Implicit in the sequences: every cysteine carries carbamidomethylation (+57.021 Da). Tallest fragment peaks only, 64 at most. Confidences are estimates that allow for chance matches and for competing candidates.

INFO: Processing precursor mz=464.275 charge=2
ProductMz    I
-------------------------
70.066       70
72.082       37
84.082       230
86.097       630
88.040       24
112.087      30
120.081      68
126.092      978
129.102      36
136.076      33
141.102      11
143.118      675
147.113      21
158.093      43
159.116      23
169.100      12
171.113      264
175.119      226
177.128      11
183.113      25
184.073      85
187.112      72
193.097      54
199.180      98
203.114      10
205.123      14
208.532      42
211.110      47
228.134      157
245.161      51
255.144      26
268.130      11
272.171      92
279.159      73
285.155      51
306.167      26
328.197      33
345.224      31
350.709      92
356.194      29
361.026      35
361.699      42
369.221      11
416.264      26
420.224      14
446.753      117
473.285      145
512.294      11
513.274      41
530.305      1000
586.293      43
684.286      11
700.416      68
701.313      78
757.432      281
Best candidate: GLRAGGALGR [confident, 98%]
Calculated mass: 926.5410 Da
Bond coverage: 6 of 9
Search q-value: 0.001
Protein: Sulfiredoxin (SRXN1, A0ABI7Z488)
Labelled peaks: imm(L/I) (86.097); imm(R-NH3) (112.087); a(2) (143.118); y(1)-NH3 (158.093); b(2) (171.113); y(1) (175.119); y(3)-NH3 (328.197); y(3) (345.224); y(4) (416.264); y(5) (473.285); b(6) (512.294); y(6)-NH3 (513.274); y(6) (530.305)

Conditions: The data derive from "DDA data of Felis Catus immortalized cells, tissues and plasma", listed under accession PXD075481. The material is from Felis catus. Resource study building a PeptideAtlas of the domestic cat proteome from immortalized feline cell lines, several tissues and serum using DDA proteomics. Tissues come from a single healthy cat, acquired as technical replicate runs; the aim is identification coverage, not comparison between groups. Experimental condition: material: brain tissue; health: healthy. The digestion used trypsin. Recorded with HCD fragmentation (instrument: Q Exactive HF).